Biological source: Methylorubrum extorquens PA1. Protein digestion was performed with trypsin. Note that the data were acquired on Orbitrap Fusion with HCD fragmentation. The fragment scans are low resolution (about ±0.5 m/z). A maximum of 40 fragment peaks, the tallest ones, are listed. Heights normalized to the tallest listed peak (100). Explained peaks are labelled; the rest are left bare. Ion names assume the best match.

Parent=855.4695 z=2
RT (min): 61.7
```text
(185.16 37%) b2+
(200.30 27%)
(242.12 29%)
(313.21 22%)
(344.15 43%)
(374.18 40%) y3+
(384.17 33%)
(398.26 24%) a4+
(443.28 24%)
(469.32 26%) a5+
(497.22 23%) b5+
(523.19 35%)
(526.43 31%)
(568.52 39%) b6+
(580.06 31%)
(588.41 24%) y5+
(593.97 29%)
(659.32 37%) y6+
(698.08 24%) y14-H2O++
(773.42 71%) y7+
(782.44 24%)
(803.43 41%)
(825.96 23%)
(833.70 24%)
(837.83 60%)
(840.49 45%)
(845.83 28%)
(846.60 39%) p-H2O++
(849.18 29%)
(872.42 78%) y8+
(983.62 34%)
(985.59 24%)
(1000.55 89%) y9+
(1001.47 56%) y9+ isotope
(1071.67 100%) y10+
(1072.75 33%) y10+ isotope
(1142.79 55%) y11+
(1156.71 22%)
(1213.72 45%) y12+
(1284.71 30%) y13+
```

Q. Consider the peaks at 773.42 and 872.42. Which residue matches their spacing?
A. The gap is 99.00, which matches valine (V), residue mass 99.07.

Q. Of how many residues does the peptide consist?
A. 17 residues in total.

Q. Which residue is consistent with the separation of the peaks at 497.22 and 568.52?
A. Observed difference: 71.30. Matching residue: alanine (A). Residue mass: 71.04.

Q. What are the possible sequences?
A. AILQAAAAQVNADVQAR (confidence 99%)